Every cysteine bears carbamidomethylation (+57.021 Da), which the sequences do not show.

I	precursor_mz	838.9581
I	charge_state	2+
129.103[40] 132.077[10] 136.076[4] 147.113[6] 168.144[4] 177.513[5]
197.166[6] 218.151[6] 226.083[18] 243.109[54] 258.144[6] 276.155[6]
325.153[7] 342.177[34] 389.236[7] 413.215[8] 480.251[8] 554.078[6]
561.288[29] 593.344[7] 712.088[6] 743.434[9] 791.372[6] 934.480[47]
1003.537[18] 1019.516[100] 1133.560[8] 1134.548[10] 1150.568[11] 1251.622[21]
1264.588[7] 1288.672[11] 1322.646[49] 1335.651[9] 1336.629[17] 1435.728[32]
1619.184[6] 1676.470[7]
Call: KLLATESPYIGDIEK
Certainty: 0.99
PTMs: none
Molecular formula: C76H125N17O25
Explained intensity: 46%
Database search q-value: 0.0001
Precursor neutral mass: 1675.902 Da
Order not fixed by the main ion series: K1-L2, E6-S7, P8-Y9, G11-D12
Explained peaks:
* 147.113 = y1
* 276.155 = y2
* 389.236 = y3
* 561.288 = y5
* 934.480 = y8
* 1150.568 = y10
* 1251.622 = y11
* 1322.646 = y12
* 1435.728 = y13
* 743.434 = b7
* 1003.537 = b9
* 1288.672 = b12
* 129.103 = y1-H2O
* 258.144 = y2-H2O
* 136.076 = imm Y

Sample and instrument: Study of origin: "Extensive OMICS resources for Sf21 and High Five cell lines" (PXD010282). Species in the dataset: Spodoptera frugiperda and Trichoplusia ni. Sample conditions: strain: High Five; material: cells; extract: tryptic peptides, high pH reversed-phase prefractionated; method: MaxQuant Andromeda peak list, HCD FTMS. Digestion enzyme: trypsin. Fragment m/z values are singly charged equivalents where a charge could be assigned, and as recorded otherwise.